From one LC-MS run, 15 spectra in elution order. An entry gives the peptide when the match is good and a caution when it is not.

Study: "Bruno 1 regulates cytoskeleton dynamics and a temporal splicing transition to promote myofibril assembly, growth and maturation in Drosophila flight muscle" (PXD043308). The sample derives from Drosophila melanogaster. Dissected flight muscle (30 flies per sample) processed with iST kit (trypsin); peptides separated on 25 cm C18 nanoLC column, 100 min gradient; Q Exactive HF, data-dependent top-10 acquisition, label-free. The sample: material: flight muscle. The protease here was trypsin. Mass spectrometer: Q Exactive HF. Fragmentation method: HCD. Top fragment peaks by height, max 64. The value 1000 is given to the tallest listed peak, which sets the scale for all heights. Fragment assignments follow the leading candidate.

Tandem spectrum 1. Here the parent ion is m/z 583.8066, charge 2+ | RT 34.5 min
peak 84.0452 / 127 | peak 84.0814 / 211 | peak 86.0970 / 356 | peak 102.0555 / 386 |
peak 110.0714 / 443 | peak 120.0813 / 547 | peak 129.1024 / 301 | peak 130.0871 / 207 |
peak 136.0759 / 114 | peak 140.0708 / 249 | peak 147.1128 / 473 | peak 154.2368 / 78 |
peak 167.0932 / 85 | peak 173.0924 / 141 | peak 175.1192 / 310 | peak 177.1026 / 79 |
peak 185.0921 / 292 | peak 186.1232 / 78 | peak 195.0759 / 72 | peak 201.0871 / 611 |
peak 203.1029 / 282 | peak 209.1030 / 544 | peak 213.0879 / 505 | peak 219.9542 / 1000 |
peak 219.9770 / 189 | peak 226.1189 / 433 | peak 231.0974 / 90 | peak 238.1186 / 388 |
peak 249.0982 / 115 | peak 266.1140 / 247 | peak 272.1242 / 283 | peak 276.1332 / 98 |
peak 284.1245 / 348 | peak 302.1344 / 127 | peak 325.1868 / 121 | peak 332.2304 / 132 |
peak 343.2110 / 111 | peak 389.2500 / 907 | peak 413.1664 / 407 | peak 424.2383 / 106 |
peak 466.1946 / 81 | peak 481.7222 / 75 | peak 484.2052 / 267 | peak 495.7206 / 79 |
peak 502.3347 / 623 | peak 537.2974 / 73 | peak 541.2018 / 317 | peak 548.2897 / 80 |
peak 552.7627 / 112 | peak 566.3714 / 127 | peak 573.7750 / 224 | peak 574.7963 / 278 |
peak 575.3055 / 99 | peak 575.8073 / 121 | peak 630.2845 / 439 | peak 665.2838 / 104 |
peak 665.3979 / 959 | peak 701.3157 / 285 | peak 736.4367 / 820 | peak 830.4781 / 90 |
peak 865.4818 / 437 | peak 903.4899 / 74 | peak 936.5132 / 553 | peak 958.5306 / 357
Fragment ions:
665.3979	y_5
389.2500	y_3
736.4367	y_6
502.3347	y_4
201.0871	internal-AE
936.5132	y_8
213.0879	b_2-H2O
147.1128	y_1
865.4818	y_7
413.1664	b_4-H2O
102.0555	a_1
86.0970	L/I immonium
284.1245	b_3-H2O
129.1024	y_1-H2O
272.1242	internal-AEA
203.1029	a_2
574.7963	precursor-H2O++
484.2052	b_5-H2O
84.0814	K-NH3 immonium
130.0871	y_1-NH3
173.0924	internal-TA
332.2304	y_2
84.0452	E-H2O immonium
302.1344	b_3
136.0759	Y immonium
424.2383	y_7-H2O++
665.2838	b_6
231.0974	b_2
Suggested sequence: ETAEAYLGK[+57.0215]K
How sure: high, 90%
Modified residues: carbamidomethylation on K9
Intensity explained: 56%
Protein match: Endoplasmic reticulum chaperone BiP (Hsc70-3, P29844)

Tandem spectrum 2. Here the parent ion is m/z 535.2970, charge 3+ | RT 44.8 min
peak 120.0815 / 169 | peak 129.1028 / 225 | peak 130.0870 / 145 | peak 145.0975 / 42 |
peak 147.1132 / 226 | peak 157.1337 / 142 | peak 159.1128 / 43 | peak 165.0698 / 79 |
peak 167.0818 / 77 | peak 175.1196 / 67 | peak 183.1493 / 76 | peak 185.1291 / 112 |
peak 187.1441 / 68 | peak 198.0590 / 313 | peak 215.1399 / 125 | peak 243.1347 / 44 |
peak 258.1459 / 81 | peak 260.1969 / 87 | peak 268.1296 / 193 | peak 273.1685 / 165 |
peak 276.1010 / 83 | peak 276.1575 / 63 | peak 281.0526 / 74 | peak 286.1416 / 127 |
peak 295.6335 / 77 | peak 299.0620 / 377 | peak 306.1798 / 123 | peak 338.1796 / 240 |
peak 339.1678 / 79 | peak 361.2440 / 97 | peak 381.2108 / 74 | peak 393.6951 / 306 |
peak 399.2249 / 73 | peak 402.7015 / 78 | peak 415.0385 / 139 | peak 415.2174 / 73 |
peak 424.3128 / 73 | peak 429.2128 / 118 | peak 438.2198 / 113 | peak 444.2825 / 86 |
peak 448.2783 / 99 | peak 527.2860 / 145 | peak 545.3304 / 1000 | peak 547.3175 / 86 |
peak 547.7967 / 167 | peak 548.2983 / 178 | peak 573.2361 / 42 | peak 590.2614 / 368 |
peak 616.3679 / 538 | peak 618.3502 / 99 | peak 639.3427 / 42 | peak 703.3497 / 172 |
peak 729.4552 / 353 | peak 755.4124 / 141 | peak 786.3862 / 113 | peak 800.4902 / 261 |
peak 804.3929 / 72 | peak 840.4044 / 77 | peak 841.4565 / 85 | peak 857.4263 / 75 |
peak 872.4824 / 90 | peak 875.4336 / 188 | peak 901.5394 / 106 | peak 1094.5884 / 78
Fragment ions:
545.3304	y_5
616.3679	y_6
590.2614	b_4
729.4552	y_7
393.6951	b_6-H2O++
800.4902	y_8
147.1132	y_1
129.1028	y_1-H2O
268.1296	internal-PST-H2O
875.4336	b_7
703.3497	b_5
273.1685	y_5++
130.0870	y_1-NH3
157.1337	internal-AL-CO
286.1416	internal-PST
215.1399	internal-IT
429.2128	b_7-H2O++
438.2198	b_7++
786.3862	b_6-H2O
185.1291	internal-AL
901.5394	y_9
448.2783	y_4
361.2440	y_3
260.1969	y_2
276.1010	b_2
402.7015	b_6++
295.6335	b_4++
857.4263	b_7-H2O
415.2174	internal-EITA
399.2249	internal-PSTI
804.3929	b_6
187.1441	internal-IT-CO
243.1347	internal-EI
573.2361	b_4-NH3
Suggested sequence: M[+15.9949]QK[+57.0215]EITALAPSTIK
How sure: moderate, 65%
Not ruled out: M[+15.9949]QKE[+57.0215]ITALAPSTIK - very low, 10%

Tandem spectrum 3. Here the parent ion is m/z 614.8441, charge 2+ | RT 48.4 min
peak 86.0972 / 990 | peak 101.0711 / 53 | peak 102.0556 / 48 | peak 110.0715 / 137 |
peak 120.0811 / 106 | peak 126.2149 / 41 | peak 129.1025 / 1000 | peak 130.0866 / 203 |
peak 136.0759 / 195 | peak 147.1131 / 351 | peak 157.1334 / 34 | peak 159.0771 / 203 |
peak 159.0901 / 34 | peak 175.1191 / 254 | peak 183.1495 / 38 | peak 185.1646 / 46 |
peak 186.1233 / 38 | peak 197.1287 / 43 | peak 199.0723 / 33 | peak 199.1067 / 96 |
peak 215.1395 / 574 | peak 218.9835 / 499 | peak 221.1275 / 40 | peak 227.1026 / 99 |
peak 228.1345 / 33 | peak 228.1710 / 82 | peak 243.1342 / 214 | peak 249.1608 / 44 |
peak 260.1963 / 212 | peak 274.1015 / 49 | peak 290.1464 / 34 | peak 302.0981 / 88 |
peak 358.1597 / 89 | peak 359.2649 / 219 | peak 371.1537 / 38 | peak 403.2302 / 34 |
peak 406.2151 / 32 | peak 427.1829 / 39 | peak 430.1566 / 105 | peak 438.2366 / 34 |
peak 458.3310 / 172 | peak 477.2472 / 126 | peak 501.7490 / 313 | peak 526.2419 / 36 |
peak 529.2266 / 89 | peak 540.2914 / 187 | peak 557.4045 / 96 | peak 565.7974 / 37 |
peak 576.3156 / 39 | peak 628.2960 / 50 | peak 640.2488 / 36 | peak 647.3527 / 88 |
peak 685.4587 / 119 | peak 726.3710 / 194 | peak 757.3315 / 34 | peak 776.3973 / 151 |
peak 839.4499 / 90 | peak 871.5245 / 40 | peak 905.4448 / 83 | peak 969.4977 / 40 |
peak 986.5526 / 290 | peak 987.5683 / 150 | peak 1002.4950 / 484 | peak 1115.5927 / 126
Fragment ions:
129.1025	y_1-H2O
86.0972	L/I immonium
215.1395	a_2
147.1131	y_1
986.5526	y_8
359.2649	y_3
243.1342	b_2
260.1963	y_2
130.0866	y_1-NH3
458.3310	y_4
1115.5927	y_9
685.4587	y_6
430.1566	internal-DE[+57.0215]Q
557.4045	y_5
529.2266	internal-DE[+57.0215]QV
358.1597	b_3
101.0711	Q immonium
102.0556	E immonium
871.5245	y_7
969.4977	b_8
Suggested sequence: LEDE[+57.0215]QVVVLK
How sure: high, 90%
Modified residues: carbamidomethylation on E4
Intensity explained: 53%

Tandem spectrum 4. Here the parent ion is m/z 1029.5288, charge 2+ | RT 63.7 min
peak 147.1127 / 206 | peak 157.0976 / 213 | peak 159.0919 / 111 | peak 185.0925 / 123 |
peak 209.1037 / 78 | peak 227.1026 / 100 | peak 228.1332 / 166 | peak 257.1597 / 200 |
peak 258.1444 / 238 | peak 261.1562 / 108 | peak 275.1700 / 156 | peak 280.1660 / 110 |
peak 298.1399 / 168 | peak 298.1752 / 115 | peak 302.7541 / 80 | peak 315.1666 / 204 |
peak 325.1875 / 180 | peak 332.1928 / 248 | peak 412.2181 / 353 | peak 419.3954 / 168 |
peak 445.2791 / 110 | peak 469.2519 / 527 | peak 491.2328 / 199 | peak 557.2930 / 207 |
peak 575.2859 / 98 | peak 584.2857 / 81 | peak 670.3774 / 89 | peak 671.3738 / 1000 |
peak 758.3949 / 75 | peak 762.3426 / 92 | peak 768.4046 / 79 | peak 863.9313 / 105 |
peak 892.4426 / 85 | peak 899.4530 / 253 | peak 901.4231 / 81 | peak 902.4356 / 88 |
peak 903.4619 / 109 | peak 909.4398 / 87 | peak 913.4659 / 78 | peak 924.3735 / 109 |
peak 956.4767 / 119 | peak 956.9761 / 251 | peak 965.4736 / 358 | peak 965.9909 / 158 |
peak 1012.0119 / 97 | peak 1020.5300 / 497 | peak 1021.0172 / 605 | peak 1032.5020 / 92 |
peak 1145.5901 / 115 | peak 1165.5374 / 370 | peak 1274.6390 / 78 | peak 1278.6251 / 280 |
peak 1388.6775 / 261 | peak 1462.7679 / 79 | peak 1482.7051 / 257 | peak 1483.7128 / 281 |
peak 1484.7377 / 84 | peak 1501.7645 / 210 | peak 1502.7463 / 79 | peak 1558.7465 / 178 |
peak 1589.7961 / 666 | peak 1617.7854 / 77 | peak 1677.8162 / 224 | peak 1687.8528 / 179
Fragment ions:
1589.7961	b_14
1021.0172	precursor-NH3++
469.2519	y_4
1020.5300	precursor-H2O++
965.4736	y_17++
1388.6775	y_12
899.4530	b_16++
956.9761	y_17-NH3++
332.1928	y_3
1501.7645	y_13
557.2930	b_5
147.1127	y_1
315.1666	y_3-NH3
228.1332	internal-IN
956.4767	b_17++
1145.5901	y_10
261.1562	y_2
863.9313	b_15++
1032.5020	y_9
670.3774	b_6
1484.7377	y_13-NH3
584.2857	y_5
768.4046	y_7
913.4659	b_8
209.1037	internal-HA
1274.6390	y_11
Suggested sequence: KLEADINELEIALDHANK, carrying a sodium ion in place of a proton (+21.982 Da) at an undetermined site
How sure: high, 90%

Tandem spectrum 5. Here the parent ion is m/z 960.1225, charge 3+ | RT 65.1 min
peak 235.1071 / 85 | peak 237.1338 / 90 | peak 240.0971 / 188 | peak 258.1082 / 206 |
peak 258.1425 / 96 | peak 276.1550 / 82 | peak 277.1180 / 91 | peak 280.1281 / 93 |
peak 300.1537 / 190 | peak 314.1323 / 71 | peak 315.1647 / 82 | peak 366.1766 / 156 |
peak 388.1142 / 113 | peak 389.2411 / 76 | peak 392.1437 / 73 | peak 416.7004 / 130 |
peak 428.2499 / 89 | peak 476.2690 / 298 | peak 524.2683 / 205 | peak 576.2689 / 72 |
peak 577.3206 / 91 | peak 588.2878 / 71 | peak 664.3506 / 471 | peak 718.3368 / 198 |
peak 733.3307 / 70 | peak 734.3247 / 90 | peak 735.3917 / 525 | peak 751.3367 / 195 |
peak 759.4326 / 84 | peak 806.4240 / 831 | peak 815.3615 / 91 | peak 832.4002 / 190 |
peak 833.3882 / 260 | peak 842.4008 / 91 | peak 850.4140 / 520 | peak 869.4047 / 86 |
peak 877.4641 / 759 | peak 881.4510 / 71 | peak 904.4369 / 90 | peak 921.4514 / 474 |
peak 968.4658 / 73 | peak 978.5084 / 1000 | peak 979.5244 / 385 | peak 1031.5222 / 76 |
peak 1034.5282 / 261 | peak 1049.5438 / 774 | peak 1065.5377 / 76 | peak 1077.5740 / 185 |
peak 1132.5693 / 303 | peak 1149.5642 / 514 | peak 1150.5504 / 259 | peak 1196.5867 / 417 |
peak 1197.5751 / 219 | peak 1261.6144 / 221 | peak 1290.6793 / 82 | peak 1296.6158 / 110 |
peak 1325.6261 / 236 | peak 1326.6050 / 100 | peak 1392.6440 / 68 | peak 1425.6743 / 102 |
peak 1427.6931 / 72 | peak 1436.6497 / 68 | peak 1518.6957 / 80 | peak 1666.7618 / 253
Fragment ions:
978.5084	y_10
806.4240	y_8
1049.5438	y_11
877.4641	y_9
735.3917	y_7
850.4140	b_6
1149.5642	b_9
921.4514	b_7
664.3506	y_6
1196.5867	y_12
476.2690	y_4
1034.5282	b_8
833.3882	b_6-NH3
1325.6261	y_13
258.1082	internal-EQ
718.3368	y_14-H2O++
751.3367	b_5
300.1537	internal-ALD
832.4002	b_6-H2O
240.0971	internal-EQ-H2O
416.7004	b_6-H2O++
1296.6158	b_10
1425.6743	b_11
258.1425	y_2-H2O
277.1180	internal-FE
577.3206	y_5
904.4369	b_7-NH3
734.3247	b_5-NH3
428.2499	b_3
315.1647	b_2
276.1550	y_2
389.2411	y_3
1031.5222	y_11-H2O
392.1437	internal-DFE
588.2878	b_4
733.3307	b_5-H2O
1436.6497	y_14-NH3
Suggested sequence: EK[+57.0215]LC[+57.0215]YVALDFEQEM[+15.9949]ATAAASTSLEK
How sure: low, 60%
Not ruled out: E[+57.0215]KLC[+57.0215]YVALDFEQEM[+15.9949]ATAAASTSLEK - very low, 10%; [+57.0215]-EKLC[+57.0215]YVALDFEQEM[+15.9949]ATAAASTSLEK - very low, 5%

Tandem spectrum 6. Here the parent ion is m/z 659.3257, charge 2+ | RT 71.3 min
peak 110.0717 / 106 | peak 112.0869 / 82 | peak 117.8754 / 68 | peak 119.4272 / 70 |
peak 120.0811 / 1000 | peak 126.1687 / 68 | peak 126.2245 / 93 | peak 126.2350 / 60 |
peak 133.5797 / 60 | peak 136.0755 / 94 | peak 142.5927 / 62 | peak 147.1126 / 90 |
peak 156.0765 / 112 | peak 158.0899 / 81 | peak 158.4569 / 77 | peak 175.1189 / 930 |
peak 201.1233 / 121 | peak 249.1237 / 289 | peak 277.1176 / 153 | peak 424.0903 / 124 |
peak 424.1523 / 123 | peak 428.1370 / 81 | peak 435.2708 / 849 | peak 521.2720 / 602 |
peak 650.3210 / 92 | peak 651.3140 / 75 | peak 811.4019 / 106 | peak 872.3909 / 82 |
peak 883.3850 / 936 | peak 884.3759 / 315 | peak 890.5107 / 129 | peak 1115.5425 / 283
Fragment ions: no ion series assigned
Suggested sequence: no reliable match

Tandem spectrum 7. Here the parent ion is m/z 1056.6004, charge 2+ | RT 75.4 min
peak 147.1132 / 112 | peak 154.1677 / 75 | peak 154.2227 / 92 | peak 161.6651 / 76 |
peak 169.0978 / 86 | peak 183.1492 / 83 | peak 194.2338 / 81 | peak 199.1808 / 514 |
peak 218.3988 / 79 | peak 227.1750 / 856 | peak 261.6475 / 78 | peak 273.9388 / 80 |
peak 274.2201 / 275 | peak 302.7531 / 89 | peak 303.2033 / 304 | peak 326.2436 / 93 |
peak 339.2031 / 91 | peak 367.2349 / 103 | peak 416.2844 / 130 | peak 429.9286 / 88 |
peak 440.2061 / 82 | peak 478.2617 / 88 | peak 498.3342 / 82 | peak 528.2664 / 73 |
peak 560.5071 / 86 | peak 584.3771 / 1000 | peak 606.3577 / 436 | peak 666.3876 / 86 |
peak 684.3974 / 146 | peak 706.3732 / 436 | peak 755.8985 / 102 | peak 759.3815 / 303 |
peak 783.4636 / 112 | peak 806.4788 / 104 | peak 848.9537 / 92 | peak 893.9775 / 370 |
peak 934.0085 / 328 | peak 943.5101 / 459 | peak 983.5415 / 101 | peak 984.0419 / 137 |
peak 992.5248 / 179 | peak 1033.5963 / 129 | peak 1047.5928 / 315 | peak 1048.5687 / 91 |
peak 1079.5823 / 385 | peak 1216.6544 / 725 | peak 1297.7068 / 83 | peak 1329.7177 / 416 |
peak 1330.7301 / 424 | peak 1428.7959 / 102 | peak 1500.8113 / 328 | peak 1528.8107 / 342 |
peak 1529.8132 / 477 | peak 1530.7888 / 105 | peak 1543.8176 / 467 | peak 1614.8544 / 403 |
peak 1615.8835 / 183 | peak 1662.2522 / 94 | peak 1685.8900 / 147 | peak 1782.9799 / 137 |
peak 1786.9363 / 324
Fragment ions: no ion series assigned
Suggested sequence: unknown

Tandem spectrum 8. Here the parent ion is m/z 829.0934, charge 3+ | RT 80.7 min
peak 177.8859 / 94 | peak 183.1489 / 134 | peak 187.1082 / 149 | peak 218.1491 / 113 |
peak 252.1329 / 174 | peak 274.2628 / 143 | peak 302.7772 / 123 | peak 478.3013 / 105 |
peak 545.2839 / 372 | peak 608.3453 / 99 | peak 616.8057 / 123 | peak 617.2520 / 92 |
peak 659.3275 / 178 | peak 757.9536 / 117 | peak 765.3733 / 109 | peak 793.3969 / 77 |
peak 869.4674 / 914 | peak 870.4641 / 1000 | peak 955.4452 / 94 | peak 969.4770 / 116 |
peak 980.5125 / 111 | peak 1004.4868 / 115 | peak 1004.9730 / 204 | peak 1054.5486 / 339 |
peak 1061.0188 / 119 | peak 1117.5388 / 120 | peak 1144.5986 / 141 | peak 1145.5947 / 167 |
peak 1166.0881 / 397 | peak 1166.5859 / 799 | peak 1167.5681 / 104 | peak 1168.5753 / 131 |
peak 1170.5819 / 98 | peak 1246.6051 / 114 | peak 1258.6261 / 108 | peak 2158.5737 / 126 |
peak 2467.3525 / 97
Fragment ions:
870.4641	y_7 isotope
869.4674	y_7
1166.5859	y_20++ isotope
1166.0881	y_20++
545.2839	y_4
1054.5486	y_9
659.3275	y_5
252.1329	b_3
1061.0188	y_18++
1004.4868	y_17++
980.5125	y_8-NH3
478.3013	b_5
793.3969	b_8
Suggested sequence: GPPILAEDFLDIQGQPINPWSR with a sodium ion in place of a proton (+21.982 Da) (unlocalised)
How sure: low, 40%

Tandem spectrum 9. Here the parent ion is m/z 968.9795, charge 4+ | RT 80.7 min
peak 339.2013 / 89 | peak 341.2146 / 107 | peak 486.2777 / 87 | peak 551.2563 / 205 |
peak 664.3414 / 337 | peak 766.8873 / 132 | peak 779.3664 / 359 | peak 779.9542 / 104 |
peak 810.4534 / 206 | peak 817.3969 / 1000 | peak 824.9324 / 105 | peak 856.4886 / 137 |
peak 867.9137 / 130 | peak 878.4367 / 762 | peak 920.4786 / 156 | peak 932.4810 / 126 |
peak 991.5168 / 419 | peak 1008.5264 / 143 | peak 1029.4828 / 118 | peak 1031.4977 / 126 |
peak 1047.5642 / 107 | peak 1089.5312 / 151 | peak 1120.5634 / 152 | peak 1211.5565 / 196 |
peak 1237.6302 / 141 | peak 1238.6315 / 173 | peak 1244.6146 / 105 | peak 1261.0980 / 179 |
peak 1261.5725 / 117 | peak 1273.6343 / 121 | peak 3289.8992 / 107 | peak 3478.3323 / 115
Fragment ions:
817.3969	y_7
810.4534	b_7
1211.5565	y_21++
1261.0980	y_22++
1238.6315	b_11 isotope
1089.5312	y_19++
1237.6302	b_11
766.8873	y_13++
867.9137	y_15++
1029.4828	y_9
Suggested sequence: EGILHLFPWSGIVDEDSQLSDTFRVPDPQTGQMR as its M+2 isotope
How sure: high, 90%
Modified residues: none
Intensity explained: 37%
Protein match: Proline dehydrogenase 1, mitochondrial (slgA, Q04499)

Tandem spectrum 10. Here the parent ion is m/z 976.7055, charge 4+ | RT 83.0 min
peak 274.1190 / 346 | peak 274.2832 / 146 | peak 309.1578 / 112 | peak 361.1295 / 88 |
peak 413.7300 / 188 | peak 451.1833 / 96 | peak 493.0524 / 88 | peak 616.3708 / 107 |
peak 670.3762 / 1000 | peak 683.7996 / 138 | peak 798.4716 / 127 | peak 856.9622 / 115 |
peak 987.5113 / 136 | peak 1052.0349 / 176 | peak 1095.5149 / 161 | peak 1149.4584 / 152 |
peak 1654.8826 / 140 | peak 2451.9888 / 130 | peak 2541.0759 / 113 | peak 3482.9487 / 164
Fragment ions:
670.3762	y_6
274.1190	b_2
1052.0349	y_17++
1149.4584	b_9
987.5113	y_16++
798.4716	y_7
451.1833	internal-TSFD
Suggested sequence: SWEDM[+15.9949]QNEITSFDTVEDFWSLYNHIKPPSEIK as its M+2 isotope
How sure: low, 60%

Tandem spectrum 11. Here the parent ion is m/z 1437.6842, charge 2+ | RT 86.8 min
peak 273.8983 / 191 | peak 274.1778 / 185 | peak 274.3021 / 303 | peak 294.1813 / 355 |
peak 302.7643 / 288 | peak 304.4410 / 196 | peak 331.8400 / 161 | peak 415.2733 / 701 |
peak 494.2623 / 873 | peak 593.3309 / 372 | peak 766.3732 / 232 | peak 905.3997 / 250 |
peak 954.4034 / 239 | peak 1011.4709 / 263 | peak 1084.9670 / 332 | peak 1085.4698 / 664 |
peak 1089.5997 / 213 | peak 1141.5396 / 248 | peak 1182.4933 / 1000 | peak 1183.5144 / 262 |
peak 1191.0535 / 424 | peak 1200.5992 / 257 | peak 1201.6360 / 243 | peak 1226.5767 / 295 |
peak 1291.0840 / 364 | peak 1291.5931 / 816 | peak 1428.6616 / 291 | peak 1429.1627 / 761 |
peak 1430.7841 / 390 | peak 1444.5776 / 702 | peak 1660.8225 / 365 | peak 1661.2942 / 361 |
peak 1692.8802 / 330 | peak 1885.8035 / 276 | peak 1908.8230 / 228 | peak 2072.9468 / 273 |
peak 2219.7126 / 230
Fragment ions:
1182.4933	b_12
494.2623	y_4
1291.5931	b_24++ isotope
1429.1627	precursor-NH3++
1444.5776	b_14
1191.0535	b_22++
1430.7841	y_12
593.3309	y_5
1291.0840	b_24++
294.1813	y_2
1692.8802	y_14
1226.5767	b_23++
1200.5992	y_21++
Suggested sequence: STNGDTLLGGEDFDNHIVNFLVAEFK with a sodium ion in place of a proton (+21.982 Da); the site is not settled
How sure: low, 40%

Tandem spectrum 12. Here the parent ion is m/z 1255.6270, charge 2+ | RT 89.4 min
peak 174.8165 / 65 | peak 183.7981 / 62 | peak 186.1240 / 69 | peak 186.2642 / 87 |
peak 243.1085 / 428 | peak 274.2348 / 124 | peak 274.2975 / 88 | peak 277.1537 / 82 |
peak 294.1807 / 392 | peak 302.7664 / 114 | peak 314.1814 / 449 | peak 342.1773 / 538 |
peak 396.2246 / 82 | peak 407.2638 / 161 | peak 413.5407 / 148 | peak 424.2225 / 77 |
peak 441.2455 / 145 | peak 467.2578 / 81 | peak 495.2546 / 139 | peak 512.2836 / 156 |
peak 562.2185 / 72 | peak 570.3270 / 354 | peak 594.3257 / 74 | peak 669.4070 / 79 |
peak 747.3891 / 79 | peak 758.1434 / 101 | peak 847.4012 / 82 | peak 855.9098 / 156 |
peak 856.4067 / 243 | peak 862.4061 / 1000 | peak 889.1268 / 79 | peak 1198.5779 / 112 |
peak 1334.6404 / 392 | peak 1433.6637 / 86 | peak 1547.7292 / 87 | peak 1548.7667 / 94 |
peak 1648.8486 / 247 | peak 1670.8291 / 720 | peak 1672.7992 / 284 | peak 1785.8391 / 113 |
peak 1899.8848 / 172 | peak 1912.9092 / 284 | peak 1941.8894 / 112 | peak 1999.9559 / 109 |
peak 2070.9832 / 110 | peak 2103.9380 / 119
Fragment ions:
862.4061	b_9
342.1773	b_4
314.1814	a_4
243.1085	b_3
1334.6404	b_13
294.1807	y_2
570.3270	y_4
1648.8486	y_13
1899.8848	y_15
407.2638	y_3
512.2836	b_6
441.2455	b_5
495.2546	b_6-NH3
1785.8391	y_14
1547.7292	b_15
277.1537	y_2-NH3
669.4070	y_5
424.2225	b_5-NH3
594.3257	b_7-NH3
Suggested sequence: GANVVAVNDPFIDVNYMVYLFK, carrying a sodium ion in place of a proton (+21.982 Da) at an undetermined site
How sure: high, 90%
Protein match: Glyceraldehyde-3-phosphate dehydrogenase 2 (Gapdh2, P07487)

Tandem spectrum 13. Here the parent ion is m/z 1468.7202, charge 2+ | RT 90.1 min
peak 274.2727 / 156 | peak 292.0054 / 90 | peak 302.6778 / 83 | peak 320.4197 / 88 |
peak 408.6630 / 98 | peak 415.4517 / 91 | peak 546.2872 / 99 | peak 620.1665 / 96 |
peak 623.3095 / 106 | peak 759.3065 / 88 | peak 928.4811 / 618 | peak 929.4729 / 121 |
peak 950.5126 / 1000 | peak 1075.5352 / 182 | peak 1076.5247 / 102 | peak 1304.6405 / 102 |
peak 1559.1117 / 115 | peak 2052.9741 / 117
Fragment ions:
928.4811	y_9
1075.5352	y_10
2052.9741	y_19
623.3095	b_6
1304.6405	y_13
546.2872	y_5
Suggested sequence: DPDPVVFLEN[+0.9840]ELVYGTAFPVADNVADK as its M+1 isotope
How sure: low, 60%

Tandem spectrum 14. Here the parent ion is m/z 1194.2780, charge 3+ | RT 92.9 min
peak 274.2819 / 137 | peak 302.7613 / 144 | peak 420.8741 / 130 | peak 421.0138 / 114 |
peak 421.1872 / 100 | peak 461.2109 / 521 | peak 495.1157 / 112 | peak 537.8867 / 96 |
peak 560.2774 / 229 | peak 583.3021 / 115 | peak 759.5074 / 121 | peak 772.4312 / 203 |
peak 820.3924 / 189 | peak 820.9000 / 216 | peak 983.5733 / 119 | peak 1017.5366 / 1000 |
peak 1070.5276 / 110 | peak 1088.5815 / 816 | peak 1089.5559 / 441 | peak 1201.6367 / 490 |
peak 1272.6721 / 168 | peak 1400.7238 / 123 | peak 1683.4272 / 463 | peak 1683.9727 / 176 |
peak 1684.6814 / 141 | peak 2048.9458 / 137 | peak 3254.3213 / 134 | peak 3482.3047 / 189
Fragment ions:
1017.5366	y_11
1088.5815	y_12
461.2109	y_5
1201.6367	y_13
560.2774	y_6
772.4312	y_8
1272.6721	y_14
1400.7238	y_16
Suggested sequence: VFTQPNYTENFVQAILEANGAALAGSTLVVGGDGR as its M+1 isotope
How sure: low, 55%
Not ruled out: VFTQPNYTENFVQAILEAN[+0.9840]GAALAGSTLVVGGDGR - very low, 5%

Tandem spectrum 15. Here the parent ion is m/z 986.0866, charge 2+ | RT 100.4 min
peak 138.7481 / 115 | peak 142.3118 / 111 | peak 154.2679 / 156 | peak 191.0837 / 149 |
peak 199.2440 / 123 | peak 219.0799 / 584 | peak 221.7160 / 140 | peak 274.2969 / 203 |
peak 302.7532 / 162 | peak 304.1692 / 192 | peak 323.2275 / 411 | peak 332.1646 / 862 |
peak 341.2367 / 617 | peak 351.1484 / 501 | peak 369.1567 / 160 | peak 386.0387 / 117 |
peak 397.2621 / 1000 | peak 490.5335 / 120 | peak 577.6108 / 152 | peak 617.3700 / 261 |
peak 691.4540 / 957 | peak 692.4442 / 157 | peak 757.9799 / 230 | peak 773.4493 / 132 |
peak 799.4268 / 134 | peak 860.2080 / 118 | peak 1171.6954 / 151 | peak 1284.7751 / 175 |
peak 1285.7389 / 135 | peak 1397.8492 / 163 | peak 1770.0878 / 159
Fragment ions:
332.1646	b_3
219.0799	b_2
304.1692	a_3
1284.7751	y_12
1397.8492	y_13
1171.6954	y_11
191.0837	a_2
Suggested sequence: M[+15.9949]ALLQLLSVEEAVLALIK as its M+1 isotope
How sure: high, 90%
Modified residues: oxidation on M1
Intensity explained: 26%
Protein match: Hephaestus, isoform Y (heph, A0A0B4K6W9)